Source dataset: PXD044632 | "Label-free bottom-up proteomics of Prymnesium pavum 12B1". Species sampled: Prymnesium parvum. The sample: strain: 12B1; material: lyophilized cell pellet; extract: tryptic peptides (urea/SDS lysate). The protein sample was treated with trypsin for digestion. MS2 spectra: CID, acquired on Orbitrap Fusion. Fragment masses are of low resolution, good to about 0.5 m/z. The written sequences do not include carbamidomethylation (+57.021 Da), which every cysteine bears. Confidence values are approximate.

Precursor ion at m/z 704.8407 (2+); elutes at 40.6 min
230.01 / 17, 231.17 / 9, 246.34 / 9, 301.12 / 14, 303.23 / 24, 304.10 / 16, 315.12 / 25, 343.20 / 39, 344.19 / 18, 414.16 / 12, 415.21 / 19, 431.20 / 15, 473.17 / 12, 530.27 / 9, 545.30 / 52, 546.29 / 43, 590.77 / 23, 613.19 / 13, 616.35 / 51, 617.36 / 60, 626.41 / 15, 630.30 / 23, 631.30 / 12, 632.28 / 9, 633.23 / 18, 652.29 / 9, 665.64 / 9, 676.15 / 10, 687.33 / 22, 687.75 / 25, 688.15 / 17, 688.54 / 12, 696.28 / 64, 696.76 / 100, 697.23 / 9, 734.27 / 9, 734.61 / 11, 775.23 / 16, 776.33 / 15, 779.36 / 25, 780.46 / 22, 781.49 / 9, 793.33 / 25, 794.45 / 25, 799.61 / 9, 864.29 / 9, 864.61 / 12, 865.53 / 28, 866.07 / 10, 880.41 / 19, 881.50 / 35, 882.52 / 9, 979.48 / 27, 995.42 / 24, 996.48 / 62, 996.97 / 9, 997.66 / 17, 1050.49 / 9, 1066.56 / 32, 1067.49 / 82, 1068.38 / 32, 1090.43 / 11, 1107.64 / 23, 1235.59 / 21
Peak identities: 303.23 = y3, 431.20 = y4, 545.30 = y5, 616.35 = y6, 779.36 = y7, 880.41 = y8, 995.42 = y9, 1066.56 = y10, 230.01 = b3, 343.20 = b4, 630.30 = b7, 793.33 = b8, 864.29 = b9, 315.12 = a4, 414.16 = b5 or y4-NH3, 696.28 = prec-H2O^2, 696.76 = prec-NH3^2, 631.30 = b7+i
Candidate peptides: {"SAAIADTYANQGAR": "confident"}
Chemical formula: C58H93N19O22
Calculated monoisotopic mass: 1407.6743 Da
Precursor mass error: -5.3 ppm
Share of listed intensity explained: 39%
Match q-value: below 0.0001
Protein: H(+)-exporting diphosphatase (AB1Y20_014898, A0AB34JW82)
Residues: 366-379
Observed mass: 1407.667 Da